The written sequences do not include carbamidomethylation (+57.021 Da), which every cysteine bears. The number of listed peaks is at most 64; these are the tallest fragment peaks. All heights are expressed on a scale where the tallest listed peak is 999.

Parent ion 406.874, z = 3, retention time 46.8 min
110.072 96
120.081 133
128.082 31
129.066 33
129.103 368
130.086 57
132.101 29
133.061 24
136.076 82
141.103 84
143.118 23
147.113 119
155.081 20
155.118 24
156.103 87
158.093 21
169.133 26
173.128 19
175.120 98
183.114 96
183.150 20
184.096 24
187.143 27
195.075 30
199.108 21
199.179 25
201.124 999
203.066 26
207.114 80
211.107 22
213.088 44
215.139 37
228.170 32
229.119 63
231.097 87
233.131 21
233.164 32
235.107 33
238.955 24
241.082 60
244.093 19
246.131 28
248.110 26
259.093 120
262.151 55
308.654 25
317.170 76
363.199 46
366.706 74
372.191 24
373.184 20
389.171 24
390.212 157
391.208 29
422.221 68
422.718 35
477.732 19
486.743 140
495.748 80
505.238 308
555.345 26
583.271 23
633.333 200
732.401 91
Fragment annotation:
mz,ion
175.120,y1 +R
262.151,y2 +S
390.212,y3 +Q
505.238,y4 +D
633.333,y5 +K
317.170,y5^2+
732.401,y6 +V
366.706,y6^2+
495.748,y8^2+ +EE
229.119,b2 +DI
158.093,y1-NH3
373.184,y3-NH3
308.654,y5-NH3^2+
422.221,y7-H2O^2+
422.718,y7-NH3^2+
486.743,y8-H2O^2+
211.107,b2-H2O
201.124,a2
228.170,internal-VK
231.097,internal-EE-CO
241.082,internal-EE-H2O
244.093,internal-DQ
259.093,internal-EE
372.191,internal-KDQ
ID: DIEEVKDQSR
How sure: 0.99
Runners-up: n/a
PTMs: none | Elemental formula: C49H83N15O21 | Calculated mass: 1217.5888 Da | Explained intensity: 59% | Backbone bonds with an ion: 7 of 9 | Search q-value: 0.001 | Protein: Interferon regulatory factor 1 (IRF1, P10914) | Protein positions: 90-99 | Specificity: one end was not made by the enzyme | Order not shown by the fragments: D1-I2

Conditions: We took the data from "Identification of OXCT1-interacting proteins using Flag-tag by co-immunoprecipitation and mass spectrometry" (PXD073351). Source organism: Homo sapiens. Sample details: strain: Huh7; material: cells; extract: Flag immunoprecipitate, in-gel trypsin digest. Enzyme used for proteolysis: trypsin. For these measurements the instrument was Q Exactive HF-X and fragmentation was done by HCD.